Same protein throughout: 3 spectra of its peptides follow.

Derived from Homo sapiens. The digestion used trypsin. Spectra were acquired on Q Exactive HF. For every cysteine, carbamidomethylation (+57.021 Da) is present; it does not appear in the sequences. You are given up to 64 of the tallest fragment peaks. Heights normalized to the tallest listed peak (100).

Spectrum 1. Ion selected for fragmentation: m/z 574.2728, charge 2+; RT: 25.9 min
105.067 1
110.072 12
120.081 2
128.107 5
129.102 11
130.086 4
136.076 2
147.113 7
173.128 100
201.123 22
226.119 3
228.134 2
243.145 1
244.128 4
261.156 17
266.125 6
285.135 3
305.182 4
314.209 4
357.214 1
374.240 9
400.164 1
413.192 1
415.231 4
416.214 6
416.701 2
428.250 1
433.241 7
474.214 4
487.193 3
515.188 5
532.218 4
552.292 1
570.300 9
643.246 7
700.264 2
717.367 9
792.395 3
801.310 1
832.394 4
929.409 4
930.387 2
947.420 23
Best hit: SIDDFHQGTK [99%]
Ion assignments:
105.067 1 n/a
110.072 12 H immonium
120.081 2 F immonium
128.107 5 n/a
129.102 11 y1-H2O
130.086 4 y1-NH3
136.076 2 n/a
147.113 7 y1
173.128 100 a2
201.123 22 b2
226.119 3 n/a
228.134 2 n/a
243.145 1 n/a
244.128 4 n/a
261.156 17 n/a
266.125 6 int HQ
285.135 3 int FH
305.182 4 y3
314.209 4 n/a
357.214 1 n/a
374.240 9 n/a
400.164 1 int DFH
413.192 1 int FHQ
415.231 4 y4-H2O
416.214 6 y4-NH3
416.701 2 y7++
428.250 1 n/a
433.241 7 y4
474.214 4 y8++
487.193 3 n/a
515.188 5 int DDFH
532.218 4 n/a
552.292 1 y5-H2O
570.300 9 y5
643.246 7 n/a
700.264 2 n/a
717.367 9 y6
792.395 3 n/a
801.310 1 n/a
832.394 4 y7
929.409 4 y8-H2O
930.387 2 y8-NH3
947.420 23 y8

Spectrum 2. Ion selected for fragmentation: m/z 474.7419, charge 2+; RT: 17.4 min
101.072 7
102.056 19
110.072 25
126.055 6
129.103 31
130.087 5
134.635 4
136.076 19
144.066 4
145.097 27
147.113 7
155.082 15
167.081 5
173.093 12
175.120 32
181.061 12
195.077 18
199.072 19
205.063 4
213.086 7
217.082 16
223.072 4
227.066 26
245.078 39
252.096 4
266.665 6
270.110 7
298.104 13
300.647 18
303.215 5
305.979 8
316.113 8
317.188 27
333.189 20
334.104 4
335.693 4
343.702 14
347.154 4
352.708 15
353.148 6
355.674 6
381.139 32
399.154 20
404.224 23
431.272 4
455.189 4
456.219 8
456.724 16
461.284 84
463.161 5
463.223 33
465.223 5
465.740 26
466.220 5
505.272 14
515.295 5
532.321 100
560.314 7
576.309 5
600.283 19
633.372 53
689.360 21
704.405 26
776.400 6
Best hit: EDATAGTRK [99%]
Ion assignments:
101.072 7 n/a
102.056 19 a1
110.072 25 n/a
126.055 6 n/a
129.103 31 y1-H2O
130.087 5 y1-NH3
134.635 4 n/a
136.076 19 n/a
144.066 4 n/a
145.097 27 int AT-CO
147.113 7 y1
155.082 15 int AT-H2O
167.081 5 n/a
173.093 12 int AT
175.120 32 n/a
181.061 12 n/a
195.077 18 n/a
199.072 19 n/a
205.063 4 n/a
213.086 7 n/a
217.082 16 a2
223.072 4 n/a
227.066 26 b2-H2O
245.078 39 b2
252.096 4 n/a
266.665 6 y5++
270.110 7 n/a
298.104 13 b3-H2O
300.647 18 n/a
303.215 5 y2
305.979 8 n/a
316.113 8 b3
317.188 27 y6++
333.189 20 n/a
334.104 4 n/a
335.693 4 n/a
343.702 14 y7-H2O++
347.154 4 n/a
352.708 15 y7++
353.148 6 n/a
355.674 6 n/a
381.139 32 n/a
399.154 20 b4-H2O
404.224 23 n/a
431.272 4 n/a
455.189 4 n/a
456.219 8 n/a
456.724 16 n/a
461.284 84 y4
463.161 5 n/a
463.223 33 n/a
465.223 5 n/a
465.740 26 precursor-H2O++
466.220 5 n/a
505.272 14 n/a
515.295 5 y5-NH3
532.321 100 y5
560.314 7 n/a
576.309 5 n/a
600.283 19 n/a
633.372 53 y6
689.360 21 n/a
704.405 26 y7
776.400 6 n/a

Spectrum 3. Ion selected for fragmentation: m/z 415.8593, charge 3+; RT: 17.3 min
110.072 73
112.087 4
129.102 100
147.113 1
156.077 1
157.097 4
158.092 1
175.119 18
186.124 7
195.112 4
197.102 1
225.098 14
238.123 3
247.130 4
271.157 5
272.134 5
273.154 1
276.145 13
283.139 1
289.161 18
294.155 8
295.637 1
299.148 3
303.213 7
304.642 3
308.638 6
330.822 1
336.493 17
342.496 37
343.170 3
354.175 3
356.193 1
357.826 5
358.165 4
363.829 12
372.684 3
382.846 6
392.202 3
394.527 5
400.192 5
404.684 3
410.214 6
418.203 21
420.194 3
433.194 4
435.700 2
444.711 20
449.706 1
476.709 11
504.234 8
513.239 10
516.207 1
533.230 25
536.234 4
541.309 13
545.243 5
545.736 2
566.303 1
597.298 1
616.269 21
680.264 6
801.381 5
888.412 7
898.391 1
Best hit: GVHSGKM(+15.99)DENR [99%]
Ion assignments:
110.072 73 H immonium
112.087 4 R-NH3 immonium
129.102 100 a2
147.113 1 n/a
156.077 1 n/a
157.097 4 b2
158.092 1 y1-NH3
175.119 18 y1
186.124 7 int GK
195.112 4 n/a
197.102 1 int HS-CO
225.098 14 int HS
238.123 3 n/a
247.130 4 n/a
271.157 5 n/a
272.134 5 y2-NH3
273.154 1 int SGK
276.145 13 b3-H2O
283.139 1 n/a
289.161 18 y2
294.155 8 b3
295.637 1 n/a
299.148 3 n/a
303.213 7 n/a
304.642 3 n/a
308.638 6 n/a
330.822 1 n/a
336.493 17 n/a
342.496 37 n/a
343.170 3 n/a
354.175 3 n/a
356.193 1 n/a
357.826 5 n/a
358.165 4 n/a
363.829 12 y9+++
372.684 3 y6-CH4SO++
382.846 6 n/a
392.202 3 n/a
394.527 5 precursor-CH4SO+++
400.192 5 y3-H2O
404.684 3 y6++
410.214 6 int HSGK
418.203 21 y3
420.194 3 b5-H2O
433.194 4 y7++
435.700 2 n/a
444.711 20 y8-CH4SO++
449.706 1 n/a
476.709 11 y8++
504.234 8 n/a
513.239 10 y9-CH4SO++
516.207 1 y4-NH3
533.230 25 y4
536.234 4 b10++
541.309 13 n/a
545.243 5 y9++
545.736 2 n/a
566.303 1 b6
597.298 1 n/a
616.269 21 y5-CH4SO
680.264 6 y5
801.381 5 y7-CH4SO
888.412 7 y8-CH4SO
898.391 1 n/a

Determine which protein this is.
Dihydropyrimidinase (DPYS, Q14117).

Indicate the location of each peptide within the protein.
SIDDFHQGTK (79-88), GVHSGKMDENR (363-373), EDATAGTRK (507-515).

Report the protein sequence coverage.
30 of the 519 residues, or 6%.